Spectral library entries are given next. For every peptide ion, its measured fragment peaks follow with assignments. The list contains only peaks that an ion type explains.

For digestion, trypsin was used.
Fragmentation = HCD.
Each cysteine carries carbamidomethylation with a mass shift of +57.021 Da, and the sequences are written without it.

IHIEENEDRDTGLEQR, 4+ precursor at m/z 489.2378
101.072	4	immonium Q
102.056	20	immonium E
110.072	22	immonium H
158.093	9	y(1)-NH3
175.119	48	y(1)
223.156	23	a(2)
251.151	97	b(2)
286.151	18	y(2)-NH3
303.178	71	y(2)
364.235	33	b(3)
414.210	37	y(3)-H2O
432.221	100	y(3)
493.281	7	b(4)
545.267	20	y(9)^2
545.307	11	y(4)
600.785	5	y(10)-H2O^2
602.327	13	y(5)
609.791	13	y(10)^2
622.321	4	b(5)
696.316	5	b(12)-H2O^2
696.809	13	b(12)-NH3^2
Confidence: secure

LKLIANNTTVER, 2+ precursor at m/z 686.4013
102.055	3	immonium E
112.087	3	immonium R-NH3
157.133	3	IA-CO internal
158.093	3	y(1)-NH3
175.119	30	y(1)
185.128	2	IA internal
199.180	14	LI-CO internal
224.175	4	b(2)-H2O
227.175	3	LI internal
242.186	34	b(2)
299.172	2	IAN internal
304.163	3	y(2)
337.260	14	b(3)-H2O
338.243	3	b(3)-NH3
355.270	33	b(3)
403.229	2	y(3)
426.307	7	KLIA internal
440.359	3	a(4)
468.353	7	b(4)
504.274	3	y(4)
539.388	3	b(5)
605.325	9	y(5)
629.859	14	y(11)^2
719.366	8	y(6)
833.412	35	y(7)
904.447	100	y(8)
999.520	9	y(9)-H2O
1000.511	8	y(9)-NH3
1017.533	76	y(9)
1113.592	7	y(10)-NH3
1130.617	81	y(10)
Confidence: secure

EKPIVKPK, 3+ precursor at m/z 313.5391
129.103	100	y(1)-H2O
130.087	10	y(1)-NH3
147.113	17	y(1)
226.155	28	y(2)-H2O
227.139	8	y(2)-NH3
240.135	21	b(2)-H2O
244.166	71	y(2)
258.145	6	b(2)
307.536	9	prec-H2O^3
310.213	6	PIV internal
337.188	13	b(3)-H2O
341.236	11	y(6)^2
354.250	6	y(3)-H2O
372.260	16	y(3)
438.308	3	KPIV internal
450.272	23	b(4)-H2O
471.330	15	y(4)
549.339	3	b(5)-H2O
584.415	3	y(5)
Confidence: secure

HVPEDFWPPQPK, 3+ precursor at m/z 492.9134
101.071	6	immonium Q
110.072	19	immonium H
120.081	43	immonium F
129.102	25	y(1)-H2O
130.086	6	y(1)-NH3
147.113	11	y(1)
159.092	100	immonium W
197.129	3	VP internal
199.108	7	PE-CO internal
209.140	27	a(2)
226.118	19	PQ internal
226.154	6	y(2)-H2O
227.103	8	PE internal
237.135	34	b(2)
244.165	29	y(2)
283.669	12	y(5)^2
323.171	16	PPQ internal
342.129	17	PED internal
354.214	3	y(3)-H2O
355.197	9	y(3)-NH3
372.225	3	y(3)
469.276	19	y(4)
489.197	10	PEDF internal
566.330	73	y(5)
578.256	10	b(5)
697.329	6	a(6)
725.325	14	b(6)
Confidence: secure

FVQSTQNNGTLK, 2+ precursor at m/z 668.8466
101.071	14	immonium Q
120.081	73	immonium F
129.102	14	y(1)-H2O
130.086	4	y(1)-NH3
147.113	15	y(1)
188.102	3	QS-CO internal
216.098	4	QS internal
219.149	100	a(2)
228.135	5	VQ internal
230.114	3	TQ internal
247.145	17	b(2)
260.197	8	y(2)
361.247	3	y(3)
375.203	12	b(3)
418.266	4	y(4)
532.311	14	y(5)
536.772	20	y(10)-H2O^2
629.327	5	y(6)-NH3
646.352	24	y(6)
757.385	14	y(7)-NH3
774.412	16	y(7)
875.460	25	y(8)
944.479	4	y(9)-H2O
945.466	9	y(9)-NH3
962.491	66	y(9)
1072.537	5	y(10)-H2O
1073.525	30	y(10)-NH3
1090.548	28	y(10)
Confidence: secure

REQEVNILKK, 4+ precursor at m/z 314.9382
102.055	18	immonium E
112.087	34	immonium R-NH3
129.102	100	y(1)-H2O
130.086	22	y(1)-NH3
147.113	36	y(1)
257.197	12	y(2)-H2O
258.157	14	a(2)
268.140	52	b(2)-H2O
275.208	50	y(2)
286.151	60	b(2)
308.214	15	y(5)^2
357.748	13	y(6)^2
386.215	11	a(3)
388.292	69	y(3)
396.199	17	b(3)-H2O
397.179	8	b(3)-NH3
413.263	19	y(7)-H2O^2
414.210	27	b(3)
501.376	32	y(4)
526.224	8	b(4)-NH3
598.392	10	y(5)-NH3
615.419	38	y(5)
Confidence: secure